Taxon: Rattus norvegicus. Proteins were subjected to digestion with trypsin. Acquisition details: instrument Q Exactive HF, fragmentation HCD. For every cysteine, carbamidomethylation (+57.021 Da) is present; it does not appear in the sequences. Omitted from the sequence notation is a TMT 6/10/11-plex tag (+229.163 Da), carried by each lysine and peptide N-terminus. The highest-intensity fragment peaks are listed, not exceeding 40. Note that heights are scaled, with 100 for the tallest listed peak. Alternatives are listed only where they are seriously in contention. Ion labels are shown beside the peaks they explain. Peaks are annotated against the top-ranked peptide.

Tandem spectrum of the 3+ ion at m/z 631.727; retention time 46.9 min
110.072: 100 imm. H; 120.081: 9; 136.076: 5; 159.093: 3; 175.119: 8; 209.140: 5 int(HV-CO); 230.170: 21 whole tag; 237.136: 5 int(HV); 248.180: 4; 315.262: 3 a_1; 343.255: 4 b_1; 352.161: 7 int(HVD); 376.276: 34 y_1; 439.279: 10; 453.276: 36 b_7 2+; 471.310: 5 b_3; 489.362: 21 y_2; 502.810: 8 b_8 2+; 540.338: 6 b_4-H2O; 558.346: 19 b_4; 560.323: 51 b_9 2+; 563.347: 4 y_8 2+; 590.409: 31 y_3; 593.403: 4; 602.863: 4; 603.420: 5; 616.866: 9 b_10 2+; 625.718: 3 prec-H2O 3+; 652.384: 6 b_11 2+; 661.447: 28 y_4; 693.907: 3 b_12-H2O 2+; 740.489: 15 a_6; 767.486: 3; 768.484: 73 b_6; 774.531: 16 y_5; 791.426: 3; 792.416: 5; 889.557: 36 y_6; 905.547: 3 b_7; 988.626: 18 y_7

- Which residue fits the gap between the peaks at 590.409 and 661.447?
  Peak-to-peak difference 71.038; matches alanine (A), residue mass 71.037.

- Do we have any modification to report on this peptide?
  Negative.

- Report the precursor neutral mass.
  That works out to 1892.159 Da: (m/z − 1.00728) × 3.

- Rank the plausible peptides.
  LGASPLHVDLATLK, 99%

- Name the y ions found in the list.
  y1, y2, y3, y4, y5, y6, y7 and y8.

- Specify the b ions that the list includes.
  b1, b3, b4, b6, b7, b8, b9, b10 and b11.

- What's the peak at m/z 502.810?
  At m/z 502.810: b_8 2+, corresponding to the first 8 residues (LGASPLHV), charge 2+.

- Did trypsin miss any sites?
  Missed sites: 0.